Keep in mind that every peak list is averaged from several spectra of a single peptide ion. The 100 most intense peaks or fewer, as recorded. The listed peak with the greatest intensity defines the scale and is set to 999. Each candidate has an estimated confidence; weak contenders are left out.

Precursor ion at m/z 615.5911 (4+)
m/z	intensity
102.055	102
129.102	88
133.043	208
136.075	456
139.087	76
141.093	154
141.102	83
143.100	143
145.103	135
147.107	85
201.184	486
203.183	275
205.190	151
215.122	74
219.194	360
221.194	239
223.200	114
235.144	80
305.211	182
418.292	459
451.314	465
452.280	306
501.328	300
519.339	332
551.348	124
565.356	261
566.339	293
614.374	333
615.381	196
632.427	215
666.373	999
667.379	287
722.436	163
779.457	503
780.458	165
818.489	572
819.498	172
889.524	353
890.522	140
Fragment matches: y1 +K(itraq8) = 451.31, y2 +D = 566.34, y4 +GV = 722.44, b1 +(itraq8)-L = 418.29, b2 +T = 519.34, b3 +L = 632.43, b5 +AD = 818.49, b6 +A = 889.52, b2-H2O = 501.33, C(cam) immonium = 133.04, Y immonium = 136.08, cleaved tag = 305.21, b5 M+1 = 819.50, b6 M+1 = 890.52
Likeliest peptide: (itraq8)-LTLADALVYAC(cam)NQGVDK(itraq8)
Confidence: 0.99
Theoretical neutral mass: 2458.3351 Da
Bonds covered: 8 of 16

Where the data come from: Species of origin: Arabidopsis thaliana. These are HCD spectra.